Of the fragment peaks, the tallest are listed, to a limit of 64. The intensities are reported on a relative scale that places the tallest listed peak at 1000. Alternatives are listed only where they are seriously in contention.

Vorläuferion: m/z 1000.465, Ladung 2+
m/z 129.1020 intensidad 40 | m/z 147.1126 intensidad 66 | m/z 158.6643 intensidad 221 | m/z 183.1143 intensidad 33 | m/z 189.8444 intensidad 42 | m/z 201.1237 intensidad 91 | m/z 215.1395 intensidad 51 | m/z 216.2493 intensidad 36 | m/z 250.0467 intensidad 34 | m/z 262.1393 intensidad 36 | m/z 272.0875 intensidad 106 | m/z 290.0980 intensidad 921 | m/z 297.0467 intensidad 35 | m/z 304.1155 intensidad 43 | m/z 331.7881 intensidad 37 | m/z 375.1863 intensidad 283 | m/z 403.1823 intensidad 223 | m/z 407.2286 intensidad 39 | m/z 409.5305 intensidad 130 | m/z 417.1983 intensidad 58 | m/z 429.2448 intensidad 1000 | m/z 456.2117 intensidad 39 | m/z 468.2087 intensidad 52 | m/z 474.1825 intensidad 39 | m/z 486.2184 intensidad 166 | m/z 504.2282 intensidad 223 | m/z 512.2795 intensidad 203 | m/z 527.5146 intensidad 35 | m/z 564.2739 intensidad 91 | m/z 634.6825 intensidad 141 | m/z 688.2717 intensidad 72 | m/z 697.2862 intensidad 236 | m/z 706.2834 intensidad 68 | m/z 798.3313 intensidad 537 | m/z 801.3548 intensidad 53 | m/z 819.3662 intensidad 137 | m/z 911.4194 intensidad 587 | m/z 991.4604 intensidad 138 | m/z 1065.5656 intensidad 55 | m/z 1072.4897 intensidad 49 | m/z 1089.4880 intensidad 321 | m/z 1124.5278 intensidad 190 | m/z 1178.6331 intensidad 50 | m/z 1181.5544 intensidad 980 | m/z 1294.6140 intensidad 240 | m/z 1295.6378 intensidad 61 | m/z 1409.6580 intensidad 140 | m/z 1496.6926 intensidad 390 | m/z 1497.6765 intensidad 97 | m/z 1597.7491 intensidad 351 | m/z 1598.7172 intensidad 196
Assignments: {"147.11": "y1 +K", "429.24": "y4 +PNA", "697.29": "y6 +ST(+79.97)", "798.33": "y7 +T", "911.42": "y8 +L", "1124.53": "y10 +NV", "1181.55": "y11 +G", "1409.66": "y13 +DL", "1496.69": "y14 +S", "1597.75": "y15 +T", "290.10": "b3 +SSD", "403.18": "b4 +I", "504.23": "b5 +T", "706.28": "b7 +SD", "819.37": "b8 +L", "1089.49": "b11 +GNV", "129.10": "y1-H2O", "201.12": "y2-NH3", "512.28": "y5-H3PO4", "272.09": "b3-H2O", "486.22": "b5-H2O", "688.27": "b7-H2O", "801.35": "b8-H2O", "1072.49": "b11-NH3", "375.19": "a4", "991.46": "precursor-H2O++", "215.14": "internal IT", "417.20": "internal SDIT"}
Peptide: SSDITSDLGNVLTST(+79.97)PNAK
Conf.: high
PTMs: phosphorylation on T15
Calculated monoisotopic mass: 1998.9147 Da
Bonds covered: 12 of 18

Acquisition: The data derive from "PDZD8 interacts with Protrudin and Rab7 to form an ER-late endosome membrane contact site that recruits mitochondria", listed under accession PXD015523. The analysed material came from Homo sapiens. DSP-crosslinked HCT116 lysates; antibody pull-down on protein G magnetic beads, on-column trypsin digestion, C18 StageTips; 50 cm PepMap column, 140 min gradient, Q Exactive Plus, data-dependent top-10 HCD; MaxQuant/Andromeda peak lists. Sample conditions: strain: HCT116; material: cells; treatment: DSP crosslinking; extract: immunoprecipitation, on-bead tryptic digest. The protease used was trypsin. The instrument in this experiment was Q Exactive Plus. These are deconvoluted peaks, so an ion of higher charge, the precursor included, can appear at its 1+ m/z.